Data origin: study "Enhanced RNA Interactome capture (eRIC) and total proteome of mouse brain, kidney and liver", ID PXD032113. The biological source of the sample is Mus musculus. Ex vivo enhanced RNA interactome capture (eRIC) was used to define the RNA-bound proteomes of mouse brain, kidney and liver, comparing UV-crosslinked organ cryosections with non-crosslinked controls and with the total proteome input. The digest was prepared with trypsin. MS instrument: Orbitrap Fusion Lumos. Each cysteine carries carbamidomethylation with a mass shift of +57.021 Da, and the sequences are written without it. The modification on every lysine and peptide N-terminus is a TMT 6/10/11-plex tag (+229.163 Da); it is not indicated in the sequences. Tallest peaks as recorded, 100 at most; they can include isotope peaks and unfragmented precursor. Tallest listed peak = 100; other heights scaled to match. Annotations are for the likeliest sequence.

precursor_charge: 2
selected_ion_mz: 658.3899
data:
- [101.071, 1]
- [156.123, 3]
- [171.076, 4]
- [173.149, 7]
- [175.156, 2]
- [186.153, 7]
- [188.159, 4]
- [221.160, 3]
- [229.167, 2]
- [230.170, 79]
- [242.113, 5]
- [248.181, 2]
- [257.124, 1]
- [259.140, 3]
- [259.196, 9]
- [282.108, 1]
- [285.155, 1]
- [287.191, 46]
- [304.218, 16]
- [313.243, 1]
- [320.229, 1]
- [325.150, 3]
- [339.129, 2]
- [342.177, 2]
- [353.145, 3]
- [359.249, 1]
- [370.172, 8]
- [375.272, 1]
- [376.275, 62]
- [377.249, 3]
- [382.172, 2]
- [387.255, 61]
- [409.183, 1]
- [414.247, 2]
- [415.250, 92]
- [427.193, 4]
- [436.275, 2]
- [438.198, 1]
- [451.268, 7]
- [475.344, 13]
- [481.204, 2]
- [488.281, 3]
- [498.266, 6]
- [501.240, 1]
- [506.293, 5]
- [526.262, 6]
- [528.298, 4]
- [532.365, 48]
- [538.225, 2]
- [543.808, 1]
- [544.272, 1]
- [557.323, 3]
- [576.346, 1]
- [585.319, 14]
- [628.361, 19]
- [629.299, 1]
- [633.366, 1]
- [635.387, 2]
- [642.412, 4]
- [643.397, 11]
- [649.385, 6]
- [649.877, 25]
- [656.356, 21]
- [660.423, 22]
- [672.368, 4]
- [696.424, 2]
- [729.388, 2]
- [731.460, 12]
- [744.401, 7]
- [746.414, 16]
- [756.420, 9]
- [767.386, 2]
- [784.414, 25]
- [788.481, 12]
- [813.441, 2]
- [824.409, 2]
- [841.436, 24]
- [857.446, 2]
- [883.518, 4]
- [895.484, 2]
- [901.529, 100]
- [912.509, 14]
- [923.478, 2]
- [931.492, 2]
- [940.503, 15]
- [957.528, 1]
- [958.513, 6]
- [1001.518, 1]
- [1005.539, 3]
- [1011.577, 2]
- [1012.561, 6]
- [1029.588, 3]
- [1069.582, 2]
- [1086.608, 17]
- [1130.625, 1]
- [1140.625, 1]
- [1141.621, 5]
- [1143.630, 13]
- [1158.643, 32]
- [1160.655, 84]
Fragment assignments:
101.071	immonium Q
171.076	internal P(ox)G
230.170	cleaved tag
242.113	internal QP(ox)
257.124	internal GAQ
259.196	a1
285.155	internal QGV
287.191	b1
359.249	y1-NH3
370.172	internal QP(ox)GA
376.275	y1
387.255	a2
415.250	b2
427.193	internal P(ox)GAQG
451.268	y7(2+)
475.344	y2
526.262	internal P(ox)GAQGV
528.298	b3
532.365	y3
557.323	a4
585.319	b4
628.361	a5
642.412	y4-H2O
643.397	y4-NH3
649.385	prec-H2O(2+)
649.877	prec-NH3(2+)
656.356	b5
660.423	y4
731.460	y5
756.420	a6
767.386	b6-NH3
784.414	b6
788.481	y6
813.441	a7
824.409	b7-NH3
841.436	b7
901.529	y7
912.509	a8
923.478	b8-NH3
940.503	b8
1012.561	y8-NH3
1029.588	y8
Peptide: GQP(ox)GAQGVK (90%)
Elemental formula: C51[13C]8H100N14[15N]2O17
Calculated monoisotopic mass: 1314.7661 Da
Explained intensity: 72%
Bonds covered: 8 of 8
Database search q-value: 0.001
Protein: Collagen alpha-2(I) chain (Col1a2, Q01149)
Protein positions: 196-204
Neutral mass: 1314.765 Da